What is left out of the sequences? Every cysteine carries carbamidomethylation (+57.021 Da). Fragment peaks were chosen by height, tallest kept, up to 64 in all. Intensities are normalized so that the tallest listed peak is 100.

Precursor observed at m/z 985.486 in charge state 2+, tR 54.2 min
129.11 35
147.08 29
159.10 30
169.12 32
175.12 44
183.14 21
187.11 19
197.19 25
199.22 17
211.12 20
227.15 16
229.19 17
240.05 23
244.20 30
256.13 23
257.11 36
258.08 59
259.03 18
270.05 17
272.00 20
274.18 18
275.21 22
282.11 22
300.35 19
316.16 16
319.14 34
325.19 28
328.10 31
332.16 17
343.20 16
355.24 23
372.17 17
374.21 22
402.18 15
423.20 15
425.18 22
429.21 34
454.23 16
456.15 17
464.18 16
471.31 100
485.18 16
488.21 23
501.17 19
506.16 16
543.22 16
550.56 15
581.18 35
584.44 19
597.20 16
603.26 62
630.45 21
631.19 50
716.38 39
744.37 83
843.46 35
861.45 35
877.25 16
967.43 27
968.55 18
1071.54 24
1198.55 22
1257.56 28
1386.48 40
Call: FCDAHLVLDGEEIPVQK, probability 99%
Modifications: only the fixed ones | Elemental formula: C87H136N22O28S | Monoisotopic mass: 1968.9615 Da | Bond coverage: 11 of 16 | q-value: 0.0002 | From protein: Gigaxonin (GAN, Q9H2C0) | Location: 29-45 | Precursor neutral mass: 1968.957 Da | Order not shown by the fragments: F1-D3, A4-H5, L8-D9, G10-E11
Marked peaks: {"y1-H2O": 129.11, "y1": 147.08, "y2-H2O": 257.11, "y2": 275.21, "y3": 374.21, "b3": 423.20, "y4-NH3": 454.23, "y4": 471.31, "y5": 584.44, "a5": 603.26, "b5": 631.19, "b6": 744.37, "b7": 843.46, "b9": 1071.54, "b11": 1257.56, "b12": 1386.48}

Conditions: Sample from Homo sapiens. Conditions of this sample: run type: fraction series; strain: HCCLM3; material: cultured cells; health: hepatocellular carcinoma; medium: DMEM with 10% fetal bovine serum; extract: whole-cell lysate tryptic peptides, high-pH reversed-phase fractionated; fraction: 3. Enzymatic digestion was performed using trypsin. Acquisition: HCD on Q Exactive HF. Fragment m/z values are accurate only to about 0.5.